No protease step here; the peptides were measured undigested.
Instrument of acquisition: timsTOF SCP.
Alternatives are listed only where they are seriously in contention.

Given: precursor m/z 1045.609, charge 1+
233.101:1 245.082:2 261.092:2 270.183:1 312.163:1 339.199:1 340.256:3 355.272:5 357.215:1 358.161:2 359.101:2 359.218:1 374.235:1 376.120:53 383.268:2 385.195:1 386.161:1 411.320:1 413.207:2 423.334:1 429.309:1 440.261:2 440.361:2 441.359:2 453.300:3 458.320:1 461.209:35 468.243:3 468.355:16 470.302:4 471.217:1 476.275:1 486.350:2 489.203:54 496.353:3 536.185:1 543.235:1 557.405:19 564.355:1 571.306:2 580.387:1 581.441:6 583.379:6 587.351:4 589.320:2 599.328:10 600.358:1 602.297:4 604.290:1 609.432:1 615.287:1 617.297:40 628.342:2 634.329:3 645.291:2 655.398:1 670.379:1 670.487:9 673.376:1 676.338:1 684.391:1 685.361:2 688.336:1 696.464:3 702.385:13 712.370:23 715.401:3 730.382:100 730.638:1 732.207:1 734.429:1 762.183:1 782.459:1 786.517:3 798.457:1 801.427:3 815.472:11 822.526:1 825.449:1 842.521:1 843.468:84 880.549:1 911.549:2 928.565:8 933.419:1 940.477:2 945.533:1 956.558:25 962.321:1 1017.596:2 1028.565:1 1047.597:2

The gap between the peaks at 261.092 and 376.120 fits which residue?
The residue mass of aspartate (D) is 115.027, which matches the gap of 115.028.

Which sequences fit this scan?
1. MEDIKILIA 0.99

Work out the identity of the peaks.
730.382 b6+, 843.468 b7+, 489.203 b4+, 376.120 b3+, 617.297 b5+, 461.209 a4+, 956.558 b8+, 712.370 b6-H2O+, 557.405 y5+, 468.355 int. IKIL, 702.385 a6+, 815.472 a7+, 670.487 y6+, 928.565 a8+, 355.272 int. IKI, 470.302 int. DIKI, 340.256 int. ILI, 358.161 int. EDI, 261.092 b2+, 245.082 int. ED, 429.309 y4+, 1028.565 precursor-NH3+, 825.449 b7-H2O+, 357.215 int. DIK